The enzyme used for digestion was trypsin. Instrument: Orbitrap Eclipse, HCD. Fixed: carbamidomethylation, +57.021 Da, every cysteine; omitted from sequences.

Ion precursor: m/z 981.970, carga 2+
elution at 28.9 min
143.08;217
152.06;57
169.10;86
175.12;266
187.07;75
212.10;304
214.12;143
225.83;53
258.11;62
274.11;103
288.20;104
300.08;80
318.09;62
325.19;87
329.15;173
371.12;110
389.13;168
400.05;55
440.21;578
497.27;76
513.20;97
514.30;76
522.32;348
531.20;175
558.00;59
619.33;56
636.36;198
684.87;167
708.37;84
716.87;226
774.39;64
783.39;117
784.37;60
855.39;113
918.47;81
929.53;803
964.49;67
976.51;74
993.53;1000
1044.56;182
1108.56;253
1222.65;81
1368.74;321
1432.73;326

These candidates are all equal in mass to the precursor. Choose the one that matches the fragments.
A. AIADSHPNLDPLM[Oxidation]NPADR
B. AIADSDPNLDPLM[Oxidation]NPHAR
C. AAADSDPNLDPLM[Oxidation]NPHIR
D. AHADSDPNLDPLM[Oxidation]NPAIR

Which one? C, AAADSDPNLDPLM[Oxidation]NPHIR. Ion types: b and y; matched: 1 for A, 1 for B, 15 for C and 2 for D.

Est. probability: 0.99
Assigned peaks: 143.08 is b2, 175.12 is y1, 187.07 is int(AD), 212.10 is int(PN), 214.12 is b3, 258.11 is int(AAD), 274.11 is int(ADS), 288.20 is y2, 300.08 is int(DSD-H2O), 318.09 is int(DSD), 325.19 is int(PNL), 329.15 is b4, 389.13 is int(ADSD), 440.21 is int(DPNL), 513.20 is b6-H2O, 522.32 is y4, 531.20 is b6, 619.33 is y5-NH3, 636.36 is y5, 684.87 is y12-CH4SO 2+, 708.37 is y12-NH3 2+, 716.87 is y12 2+, 774.39 is y13 2+, 783.39 is y6, 855.39 is b9, 929.53 is y8-CH4SO, 976.51 is y8-NH3, 993.53 is y8, 1044.56 is y9-CH4SO, 1108.56 is y9, 1368.74 is y12-CH4SO, 1432.73 is y12